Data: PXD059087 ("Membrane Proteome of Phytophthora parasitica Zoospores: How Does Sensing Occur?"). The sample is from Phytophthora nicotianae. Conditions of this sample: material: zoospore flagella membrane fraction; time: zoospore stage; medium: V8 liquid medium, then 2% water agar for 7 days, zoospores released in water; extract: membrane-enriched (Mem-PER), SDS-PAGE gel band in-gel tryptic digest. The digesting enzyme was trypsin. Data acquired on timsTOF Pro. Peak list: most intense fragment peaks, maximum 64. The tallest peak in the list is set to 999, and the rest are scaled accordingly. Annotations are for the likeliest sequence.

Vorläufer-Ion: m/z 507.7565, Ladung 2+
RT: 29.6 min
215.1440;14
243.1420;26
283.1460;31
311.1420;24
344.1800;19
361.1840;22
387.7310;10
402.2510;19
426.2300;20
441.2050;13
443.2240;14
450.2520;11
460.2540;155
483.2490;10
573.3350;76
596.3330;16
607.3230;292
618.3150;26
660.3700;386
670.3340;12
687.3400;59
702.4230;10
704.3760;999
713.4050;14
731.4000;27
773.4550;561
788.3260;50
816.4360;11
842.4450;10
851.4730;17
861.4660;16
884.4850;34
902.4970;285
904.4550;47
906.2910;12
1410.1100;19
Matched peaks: 361.1840 is y3+ +EGR; 460.2540 is y4+ +V; 607.3230 is y5+ +F; 704.3760 is y6+ +P; 426.2300 is y7++ +F; 311.1420 is b2+ +YF; 443.2240 is y4-NH3+; 344.1800 is y6-NH3++; 283.1460 is a2+
ID: YFPFVEGR
Conf.: 99%
Calculated monoisotopic mass: 1013.4971 Da | Bond coverage: 5 of 7 | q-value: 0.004 | Observed mass: 1013.498 Da | Order not fixed by the main ion series: E6-R8